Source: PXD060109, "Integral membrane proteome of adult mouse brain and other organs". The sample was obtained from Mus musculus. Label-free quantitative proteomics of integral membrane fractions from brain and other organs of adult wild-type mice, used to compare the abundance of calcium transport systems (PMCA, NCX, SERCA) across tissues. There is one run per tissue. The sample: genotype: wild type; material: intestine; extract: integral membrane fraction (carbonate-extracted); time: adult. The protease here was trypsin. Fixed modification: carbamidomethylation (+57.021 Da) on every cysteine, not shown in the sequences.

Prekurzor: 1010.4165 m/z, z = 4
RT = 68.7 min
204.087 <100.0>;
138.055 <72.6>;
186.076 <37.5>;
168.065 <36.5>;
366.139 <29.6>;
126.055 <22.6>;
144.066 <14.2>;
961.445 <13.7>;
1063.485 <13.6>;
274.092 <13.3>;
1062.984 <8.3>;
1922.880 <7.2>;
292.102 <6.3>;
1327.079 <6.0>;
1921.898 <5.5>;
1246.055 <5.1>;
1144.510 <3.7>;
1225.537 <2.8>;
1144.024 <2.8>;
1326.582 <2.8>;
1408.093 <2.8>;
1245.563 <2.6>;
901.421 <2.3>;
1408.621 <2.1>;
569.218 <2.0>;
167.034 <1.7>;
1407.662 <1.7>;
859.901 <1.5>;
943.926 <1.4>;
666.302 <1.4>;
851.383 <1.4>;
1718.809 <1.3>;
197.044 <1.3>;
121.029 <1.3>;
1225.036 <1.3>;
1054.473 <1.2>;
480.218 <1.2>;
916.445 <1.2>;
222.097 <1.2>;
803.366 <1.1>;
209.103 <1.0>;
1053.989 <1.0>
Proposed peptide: AHAEAWHLYN[Glycan:HexNAc6Hex5NeuAc1]STYR [high, 90%]
Matched intensity: 84% | Bonds covered: 5 of 13 | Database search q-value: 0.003 | Protein match: Lactase/phlorizin hydrolase (Lct, F8VPT3) | Taxon: Mus musculus | Observed mass: 4037.637 Da | Order not shown by the fragments: A1-H2, A3-A5, Y9-R14
Peak labels: 204.09 [HexNAc], 138.06 [HexNAc fragment], 186.08 [HexNAc-H2O], 168.07 [HexNAc-2H2O], 366.14 [HexHexNAc], 144.07 [HexNAc fragment], 961.45 [Y1++], 1063.49 [Y2++ isotope], 274.09 [NeuAc-H2O], 1062.98 [Y2++], 292.10 [NeuAc], 1921.90 [Y1], 1225.54 [Y4++ isotope], 1144.02 [Y3++], 859.90 [Y0++], 666.30 [b6], 1718.81 [Y0], 1225.04 [Y4++], 480.22 [b5], 916.45 [b8], 803.37 [b7], 209.10 [b2]